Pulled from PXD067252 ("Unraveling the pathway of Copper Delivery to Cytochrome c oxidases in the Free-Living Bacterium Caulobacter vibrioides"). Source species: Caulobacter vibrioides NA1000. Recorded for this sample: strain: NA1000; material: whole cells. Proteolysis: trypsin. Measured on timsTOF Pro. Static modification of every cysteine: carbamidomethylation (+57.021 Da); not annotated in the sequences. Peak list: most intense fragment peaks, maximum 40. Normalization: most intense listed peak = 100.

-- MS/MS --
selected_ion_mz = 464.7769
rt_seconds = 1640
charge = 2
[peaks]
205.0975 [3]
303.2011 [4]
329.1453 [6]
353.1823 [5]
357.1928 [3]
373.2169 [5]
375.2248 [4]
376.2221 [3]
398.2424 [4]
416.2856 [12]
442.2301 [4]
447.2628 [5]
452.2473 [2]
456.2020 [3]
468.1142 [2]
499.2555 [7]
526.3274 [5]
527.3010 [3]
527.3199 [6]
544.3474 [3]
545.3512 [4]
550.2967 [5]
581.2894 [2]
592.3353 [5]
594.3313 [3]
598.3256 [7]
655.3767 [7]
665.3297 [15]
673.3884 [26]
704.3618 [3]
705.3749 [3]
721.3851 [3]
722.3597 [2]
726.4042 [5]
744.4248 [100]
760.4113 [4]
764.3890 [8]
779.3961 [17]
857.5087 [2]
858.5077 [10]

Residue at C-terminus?
K, that is, lysine.

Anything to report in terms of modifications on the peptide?
No, nothing to report.

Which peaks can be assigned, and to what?
303.2011 is y3+ +GVK, 416.2856 is y4+ +L, 544.3474 is y5+ +Q, 673.3884 is y6+ +E, 744.4248 is y7+ +A, 857.5087 is y8+ +L, 527.3199 is y5-NH3+, 655.3767 is y6-H2O+, 329.1453 is internal AEQ, 398.2424 is internal QLGV, 442.2301 is internal LAEQ

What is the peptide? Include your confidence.
ALAEQLGVK - 0.99

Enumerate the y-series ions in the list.
y3, y4, y5, y6, y7 and y8.